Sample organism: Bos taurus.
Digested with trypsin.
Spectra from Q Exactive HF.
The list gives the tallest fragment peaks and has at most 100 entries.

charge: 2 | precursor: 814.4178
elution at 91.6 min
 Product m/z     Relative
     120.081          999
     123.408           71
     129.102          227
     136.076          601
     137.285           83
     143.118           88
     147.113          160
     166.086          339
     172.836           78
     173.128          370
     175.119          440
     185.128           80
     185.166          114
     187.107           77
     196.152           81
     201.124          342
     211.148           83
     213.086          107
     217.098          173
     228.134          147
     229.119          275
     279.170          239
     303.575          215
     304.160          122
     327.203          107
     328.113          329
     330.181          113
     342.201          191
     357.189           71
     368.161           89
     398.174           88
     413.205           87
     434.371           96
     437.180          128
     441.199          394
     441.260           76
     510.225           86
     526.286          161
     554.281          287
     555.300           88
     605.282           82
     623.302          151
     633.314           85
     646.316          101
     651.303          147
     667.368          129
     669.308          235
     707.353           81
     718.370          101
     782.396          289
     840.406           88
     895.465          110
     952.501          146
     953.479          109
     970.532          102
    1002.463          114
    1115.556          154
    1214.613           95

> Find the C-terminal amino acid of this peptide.
Phenylalanine (F)

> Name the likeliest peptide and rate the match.
LDLPDDLIGYFSLF
Certainty: very strong, 99%

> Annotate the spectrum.
120.081 F immonium, 136.076 Y immonium, 166.086 y1, 201.124 a2, 213.086 int. PD, 229.119 b2, 279.170 y2, 328.113 int. PDD, 342.201 b3, 368.161 int. GYF, 441.199 int. DLPD, 526.286 a5, 554.281 b5, 651.303 b6-H2O, 669.308 b6, 782.396 b7, 895.465 b8, 952.501 b9, 1115.556 b10

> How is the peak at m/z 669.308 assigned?
Identity of m/z 669.308: b6 - the first 6 residues (LDLPDD), charge 1+.

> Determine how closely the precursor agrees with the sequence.
The calculated m/z comes out at 814.4163, for an error of +1.8 ppm.

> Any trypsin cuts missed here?
None.